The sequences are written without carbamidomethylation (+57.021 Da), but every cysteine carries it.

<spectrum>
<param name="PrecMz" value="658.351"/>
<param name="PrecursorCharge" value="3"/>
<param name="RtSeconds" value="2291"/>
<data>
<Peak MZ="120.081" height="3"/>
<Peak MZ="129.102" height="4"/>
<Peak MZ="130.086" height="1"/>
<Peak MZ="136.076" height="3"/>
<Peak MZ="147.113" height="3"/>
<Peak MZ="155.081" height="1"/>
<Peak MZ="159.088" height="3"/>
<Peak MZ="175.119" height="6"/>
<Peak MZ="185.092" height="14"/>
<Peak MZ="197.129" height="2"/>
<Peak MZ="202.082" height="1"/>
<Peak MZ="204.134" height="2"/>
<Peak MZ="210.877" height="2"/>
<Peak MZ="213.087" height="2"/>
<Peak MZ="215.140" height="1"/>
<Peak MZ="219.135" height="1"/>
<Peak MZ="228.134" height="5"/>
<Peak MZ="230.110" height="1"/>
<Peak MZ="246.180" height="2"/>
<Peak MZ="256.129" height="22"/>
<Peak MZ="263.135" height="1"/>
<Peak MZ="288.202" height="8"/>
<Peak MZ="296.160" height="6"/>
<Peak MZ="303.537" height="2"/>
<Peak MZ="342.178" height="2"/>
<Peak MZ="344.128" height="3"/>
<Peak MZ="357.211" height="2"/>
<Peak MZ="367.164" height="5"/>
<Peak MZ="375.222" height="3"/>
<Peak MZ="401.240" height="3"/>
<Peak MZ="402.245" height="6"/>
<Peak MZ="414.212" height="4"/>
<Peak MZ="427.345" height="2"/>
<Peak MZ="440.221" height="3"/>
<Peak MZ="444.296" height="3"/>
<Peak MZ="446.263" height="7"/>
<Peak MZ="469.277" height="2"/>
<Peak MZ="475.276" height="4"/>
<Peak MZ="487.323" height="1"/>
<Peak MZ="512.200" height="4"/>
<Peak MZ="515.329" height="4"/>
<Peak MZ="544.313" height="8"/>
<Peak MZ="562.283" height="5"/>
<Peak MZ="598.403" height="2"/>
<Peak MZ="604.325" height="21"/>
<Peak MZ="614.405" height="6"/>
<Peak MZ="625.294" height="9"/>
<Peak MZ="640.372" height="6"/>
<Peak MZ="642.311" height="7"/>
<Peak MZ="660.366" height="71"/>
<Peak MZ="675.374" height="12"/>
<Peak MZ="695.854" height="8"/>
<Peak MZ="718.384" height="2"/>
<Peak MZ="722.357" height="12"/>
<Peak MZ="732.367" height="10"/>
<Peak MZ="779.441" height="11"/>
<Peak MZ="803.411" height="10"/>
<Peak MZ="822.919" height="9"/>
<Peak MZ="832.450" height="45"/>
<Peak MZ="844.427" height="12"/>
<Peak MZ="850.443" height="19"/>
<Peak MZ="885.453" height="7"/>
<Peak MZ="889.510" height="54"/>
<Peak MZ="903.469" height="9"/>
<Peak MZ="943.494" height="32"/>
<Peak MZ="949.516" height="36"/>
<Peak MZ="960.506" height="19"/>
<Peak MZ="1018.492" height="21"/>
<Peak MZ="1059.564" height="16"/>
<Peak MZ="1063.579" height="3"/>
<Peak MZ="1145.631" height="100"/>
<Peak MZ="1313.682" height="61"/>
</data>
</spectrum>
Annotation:
147.113,y1 +K
204.134,y2 +G
367.164,y3 +M[Dioxidation]
722.357,y6 +QNL
850.443,y7 +K
949.516,y8 +V
1145.631,y10 +PV
885.453,b16 2+
130.086,y1-NH3
129.102,a2
Call: VGLNSIEDPVVKQNLM[Dioxidation]GK
Assignment confidence: about even, 40%

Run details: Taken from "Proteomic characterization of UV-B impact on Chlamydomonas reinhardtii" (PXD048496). The biological source of the sample is Chlamydomonas reinhardtii. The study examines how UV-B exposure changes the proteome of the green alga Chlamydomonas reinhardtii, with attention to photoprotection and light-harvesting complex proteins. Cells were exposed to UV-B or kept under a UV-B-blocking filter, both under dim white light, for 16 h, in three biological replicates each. Recorded for this sample: material: cells, membrane-enriched pellet; treatment: control (UV-B blocked); time: 16 h; medium: High Salt Medium. Protease: trypsin. Analysis was carried out on Q Exactive HF.